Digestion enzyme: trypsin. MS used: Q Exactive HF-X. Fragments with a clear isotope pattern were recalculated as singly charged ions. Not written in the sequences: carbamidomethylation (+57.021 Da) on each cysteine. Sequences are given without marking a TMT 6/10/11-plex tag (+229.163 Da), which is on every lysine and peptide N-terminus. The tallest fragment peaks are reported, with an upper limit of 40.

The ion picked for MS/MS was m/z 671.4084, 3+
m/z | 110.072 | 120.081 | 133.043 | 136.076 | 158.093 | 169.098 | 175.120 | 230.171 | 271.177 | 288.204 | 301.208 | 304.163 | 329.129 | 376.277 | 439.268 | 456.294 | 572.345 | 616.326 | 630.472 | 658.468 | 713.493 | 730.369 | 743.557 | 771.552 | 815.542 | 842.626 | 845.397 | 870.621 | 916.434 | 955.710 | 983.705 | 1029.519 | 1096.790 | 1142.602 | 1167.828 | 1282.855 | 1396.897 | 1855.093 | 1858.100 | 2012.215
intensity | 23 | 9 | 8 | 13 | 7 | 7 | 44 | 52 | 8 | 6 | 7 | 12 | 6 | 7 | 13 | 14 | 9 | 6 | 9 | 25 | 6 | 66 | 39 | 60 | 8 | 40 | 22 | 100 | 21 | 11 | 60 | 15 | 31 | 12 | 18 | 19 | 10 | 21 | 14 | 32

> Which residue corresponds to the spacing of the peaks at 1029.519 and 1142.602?
The difference is 113.083, which corresponds to leucine or isoleucine (L/I), residue mass 113.084.

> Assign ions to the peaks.
175.120 = y1; 288.204 = y2; 456.294 = y4; 616.326 = y5; 730.369 = y6; 845.397 = y7; 916.434 = y8; 1029.519 = y9; 1142.602 = y10; 301.208 = b1; 658.468 = b2; 771.552 = b3; 870.621 = b4; 983.705 = b5; 1096.790 = b6; 1167.828 = b7; 1282.855 = b8; 1396.897 = b9; 158.093 = y1-NH3; 271.177 = y2-NH3; 439.268 = y4-NH3; 630.472 = a2; 743.557 = a3; 842.626 = a4; 955.710 = a5; 2012.215 = p; 169.098 = internal-PA; 329.129 = internal-CPA; 133.043 = imm(C(cam)); 230.171 = intact tag

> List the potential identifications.
AKLVILAN(deam)NCPALR
Estimated confidence: 0.99